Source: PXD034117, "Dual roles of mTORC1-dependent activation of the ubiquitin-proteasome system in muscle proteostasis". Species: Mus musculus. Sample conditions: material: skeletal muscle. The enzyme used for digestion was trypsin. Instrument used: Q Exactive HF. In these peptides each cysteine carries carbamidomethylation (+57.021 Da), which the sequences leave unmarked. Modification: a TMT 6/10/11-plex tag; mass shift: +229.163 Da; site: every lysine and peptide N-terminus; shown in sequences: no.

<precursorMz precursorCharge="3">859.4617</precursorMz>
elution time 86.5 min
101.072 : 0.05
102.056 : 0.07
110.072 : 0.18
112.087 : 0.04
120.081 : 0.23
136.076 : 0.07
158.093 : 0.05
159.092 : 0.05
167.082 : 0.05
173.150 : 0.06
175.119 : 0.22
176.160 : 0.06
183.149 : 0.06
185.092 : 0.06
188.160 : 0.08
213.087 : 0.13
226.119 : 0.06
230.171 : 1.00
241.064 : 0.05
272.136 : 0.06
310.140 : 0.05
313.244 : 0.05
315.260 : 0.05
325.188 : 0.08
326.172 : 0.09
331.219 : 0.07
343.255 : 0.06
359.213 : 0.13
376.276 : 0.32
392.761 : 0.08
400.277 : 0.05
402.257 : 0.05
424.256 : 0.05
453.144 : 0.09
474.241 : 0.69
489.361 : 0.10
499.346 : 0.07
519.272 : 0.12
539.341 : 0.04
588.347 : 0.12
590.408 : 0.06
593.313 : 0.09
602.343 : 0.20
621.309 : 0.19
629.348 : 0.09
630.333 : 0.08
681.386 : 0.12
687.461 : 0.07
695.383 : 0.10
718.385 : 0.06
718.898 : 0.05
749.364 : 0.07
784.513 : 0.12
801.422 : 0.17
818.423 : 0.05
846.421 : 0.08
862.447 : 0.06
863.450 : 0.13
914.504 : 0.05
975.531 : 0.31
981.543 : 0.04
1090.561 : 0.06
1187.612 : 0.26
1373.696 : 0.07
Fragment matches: {"Imm-Q": 101.072, "Imm-E": 102.056, "Imm-R-NH3": 112.087, "Imm-F": 120.081, "y1-NH3": 158.093, "Imm-W": 159.092, "y1": 175.119, "int(PD-CO)": 185.092, "int(PD)": 213.087, "int(PQ)": 226.119, "intact tag": 230.171, "y2-NH3": 272.136, "int(PDL)": 326.172, "a1": 331.219, "b1": 359.213, "b2": 474.241, "y4": 519.272, "a3": 593.313, "b6²⁺": 602.343, "b3": 621.309, "b7²⁺": 695.383, "y6": 749.364, "b9²⁺": 801.422, "a5": 818.423, "b5": 846.421, "y7": 862.447, "b11²⁺": 914.504, "y8": 975.531, "int(PQKWPD)": 981.543, "y9": 1090.561, "y10": 1187.612, "y11": 1373.696}
Rank 1: EDFPQKWPDLLTEMVNR, almost certain, 99%
Formula: C111[13C]8H184N26[15N]2O33S
Calculated monoisotopic mass: 2575.3510 Da
Share of listed intensity explained: 65%
Protein: Exportin-2 (Cse1l, Q9ERK4)
Taxon: Mus musculus
Observed mass: 2575.363 Da
Looks chimeric with: AVNDVGESEPSLPLNVVIQDDEVPPTIK, 4+, precursor 858.97. Ions: y1 376.276, b2 400.277, y2 489.361, y3 590.408, b4 629.348, y4 687.461, y5 784.513